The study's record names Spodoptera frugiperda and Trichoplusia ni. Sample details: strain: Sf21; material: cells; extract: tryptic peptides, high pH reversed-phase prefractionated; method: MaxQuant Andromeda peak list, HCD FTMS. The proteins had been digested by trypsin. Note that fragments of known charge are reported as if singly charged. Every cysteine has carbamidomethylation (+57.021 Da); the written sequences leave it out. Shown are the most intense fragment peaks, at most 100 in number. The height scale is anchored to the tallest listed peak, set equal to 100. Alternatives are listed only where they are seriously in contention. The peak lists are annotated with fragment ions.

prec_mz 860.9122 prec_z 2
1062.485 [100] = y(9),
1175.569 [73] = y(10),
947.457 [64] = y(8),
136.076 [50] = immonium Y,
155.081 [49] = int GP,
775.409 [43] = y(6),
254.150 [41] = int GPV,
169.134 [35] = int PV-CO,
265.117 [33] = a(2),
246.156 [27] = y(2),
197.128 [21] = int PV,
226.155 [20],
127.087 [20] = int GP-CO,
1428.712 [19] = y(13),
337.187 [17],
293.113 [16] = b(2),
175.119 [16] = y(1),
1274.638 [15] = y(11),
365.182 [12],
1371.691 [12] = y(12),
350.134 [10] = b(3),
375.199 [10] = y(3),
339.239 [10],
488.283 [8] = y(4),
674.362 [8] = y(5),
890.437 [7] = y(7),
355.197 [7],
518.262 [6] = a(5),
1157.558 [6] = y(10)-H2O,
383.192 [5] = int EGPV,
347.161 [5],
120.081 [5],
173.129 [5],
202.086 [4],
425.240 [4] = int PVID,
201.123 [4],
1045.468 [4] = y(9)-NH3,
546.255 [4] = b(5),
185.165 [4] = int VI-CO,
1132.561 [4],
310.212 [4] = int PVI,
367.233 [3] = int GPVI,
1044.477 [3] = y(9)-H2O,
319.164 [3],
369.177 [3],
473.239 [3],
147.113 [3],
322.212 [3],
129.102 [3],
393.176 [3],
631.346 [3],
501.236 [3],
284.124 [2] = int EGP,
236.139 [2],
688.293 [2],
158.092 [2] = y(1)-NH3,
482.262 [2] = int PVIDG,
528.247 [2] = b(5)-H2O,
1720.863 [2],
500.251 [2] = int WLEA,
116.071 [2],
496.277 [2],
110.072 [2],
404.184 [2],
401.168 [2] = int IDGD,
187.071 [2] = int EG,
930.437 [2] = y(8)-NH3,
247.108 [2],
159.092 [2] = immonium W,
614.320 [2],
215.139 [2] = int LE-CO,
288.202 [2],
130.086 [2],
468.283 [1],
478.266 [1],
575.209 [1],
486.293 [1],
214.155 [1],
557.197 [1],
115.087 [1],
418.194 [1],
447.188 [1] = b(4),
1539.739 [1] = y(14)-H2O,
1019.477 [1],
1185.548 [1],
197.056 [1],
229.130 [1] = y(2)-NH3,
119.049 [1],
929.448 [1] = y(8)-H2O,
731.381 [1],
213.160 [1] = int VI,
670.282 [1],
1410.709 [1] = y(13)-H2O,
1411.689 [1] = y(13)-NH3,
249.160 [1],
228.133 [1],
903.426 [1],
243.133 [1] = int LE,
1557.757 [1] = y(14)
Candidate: YEGPVIDGDTWLEAR - 99%
Modifications: none
Chemical formula: C77H113N19O26
Monoisotopic mass: 1719.8104 Da
Precursor error: -0.3 ppm
Bond coverage: 14 of 14
Neutral mass: 1719.810 Da
Residues the ladder does not order: none